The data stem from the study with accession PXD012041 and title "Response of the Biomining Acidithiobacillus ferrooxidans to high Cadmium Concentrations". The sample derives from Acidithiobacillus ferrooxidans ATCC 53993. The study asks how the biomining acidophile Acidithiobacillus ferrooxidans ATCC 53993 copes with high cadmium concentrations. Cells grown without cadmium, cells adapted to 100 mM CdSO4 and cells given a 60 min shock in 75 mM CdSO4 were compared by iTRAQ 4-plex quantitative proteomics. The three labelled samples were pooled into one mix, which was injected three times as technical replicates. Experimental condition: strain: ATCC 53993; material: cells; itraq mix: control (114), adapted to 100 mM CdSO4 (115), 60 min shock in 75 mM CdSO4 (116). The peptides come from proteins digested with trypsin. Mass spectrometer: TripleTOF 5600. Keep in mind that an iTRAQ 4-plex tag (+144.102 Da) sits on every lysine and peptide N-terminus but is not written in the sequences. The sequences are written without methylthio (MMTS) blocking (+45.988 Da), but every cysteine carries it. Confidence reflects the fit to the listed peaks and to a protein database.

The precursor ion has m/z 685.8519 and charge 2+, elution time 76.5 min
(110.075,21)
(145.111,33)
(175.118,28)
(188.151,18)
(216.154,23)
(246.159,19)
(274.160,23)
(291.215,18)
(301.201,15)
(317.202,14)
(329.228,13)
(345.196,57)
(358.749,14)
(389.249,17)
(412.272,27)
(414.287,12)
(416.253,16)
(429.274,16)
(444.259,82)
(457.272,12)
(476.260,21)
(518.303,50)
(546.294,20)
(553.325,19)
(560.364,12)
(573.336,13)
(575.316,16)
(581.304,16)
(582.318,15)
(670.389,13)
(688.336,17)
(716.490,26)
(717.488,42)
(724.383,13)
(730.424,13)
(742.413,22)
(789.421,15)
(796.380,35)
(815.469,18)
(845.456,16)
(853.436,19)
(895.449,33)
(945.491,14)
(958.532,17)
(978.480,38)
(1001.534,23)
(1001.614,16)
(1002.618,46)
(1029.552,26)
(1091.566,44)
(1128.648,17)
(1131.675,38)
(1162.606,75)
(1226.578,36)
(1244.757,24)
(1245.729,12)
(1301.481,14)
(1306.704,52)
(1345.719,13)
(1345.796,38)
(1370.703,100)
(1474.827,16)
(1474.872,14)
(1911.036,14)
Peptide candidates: {"ALM(ox)VYDETLR": "90%"}
PTMs: oxidation on M3
Mass error: -10.3 ppm
Explained intensity: 22%
Cleavages seen: 5 of 9
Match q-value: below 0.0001
Protein: Small ribosomal subunit protein uS9 (rpsI, A0A2W1KH04)
Residues: 84-93
Organism: Acidithiobacillus ferrooxidans
Residues the ladder does not order: A1-L2, Y5-E7, T8-L9
Peak assignments: y1 = 175.118, a1 = 188.151, b2 = 329.228, y3 = 389.249, b3 = 476.260, b6-CH4SO = 789.421, y6 = 796.380, y7 = 895.449, y8-CH4SO = 978.480, y9-CH4SO = 1091.566, parent = 1370.703